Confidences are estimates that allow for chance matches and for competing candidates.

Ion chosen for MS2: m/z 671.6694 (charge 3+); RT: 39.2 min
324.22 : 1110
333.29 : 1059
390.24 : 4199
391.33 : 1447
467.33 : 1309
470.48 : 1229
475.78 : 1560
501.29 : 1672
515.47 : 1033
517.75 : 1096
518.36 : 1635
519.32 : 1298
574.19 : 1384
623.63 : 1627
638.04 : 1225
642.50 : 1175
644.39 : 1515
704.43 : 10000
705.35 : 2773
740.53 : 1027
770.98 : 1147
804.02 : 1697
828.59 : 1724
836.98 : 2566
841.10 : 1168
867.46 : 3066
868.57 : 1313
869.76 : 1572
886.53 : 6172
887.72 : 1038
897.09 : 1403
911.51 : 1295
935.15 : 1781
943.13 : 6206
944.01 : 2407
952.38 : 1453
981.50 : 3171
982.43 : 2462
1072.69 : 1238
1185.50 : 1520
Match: KIVKETEGM(+15.99)NYWQGWK (99%)
Molecular formula: C92H137N23O26S
Calculated monoisotopic mass: 2011.9826 Da
Precursor mass error: +1.9 ppm
Matched intensity: 65%
Backbone bonds with an ion: 10 of 15
Precursor neutral mass: 2011.986 Da
Order taken from the database: K4-E7, G8-M9, W15-K16
Ion assignments: 324.22 (b3-NH3), 333.29 (y2), 390.24 (y3), 391.33 (y3+i), 501.29 (y4-NH3), 518.36 (y4), 574.19 (b10(2+)), 704.43 (y5), 705.35 (y5+i), 828.59 (b7), 836.98 (y13(2+)), 841.10 (b14(2+)), 867.46 (y6), 868.57 (y6+i), 886.53 (y14(2+)), 943.13 (y15(2+)), 981.50 (y7), 982.43 (y7+i), 1185.50 (y9)

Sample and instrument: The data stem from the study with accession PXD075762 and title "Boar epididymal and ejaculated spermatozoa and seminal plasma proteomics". Organism of origin: Sus scrofa domesticus. Experimental condition: strain: Pietrain; material: epididymal spermatozoa; health: mature fertile; fraction: gel band 16; extract: SDS extraction, SDS-PAGE in-gel tryptic digest. The proteins were cleaved with trypsin. Measured on LTQ Orbitrap Velos (CID). Expect fragment mass errors of up to 0.5 m/z.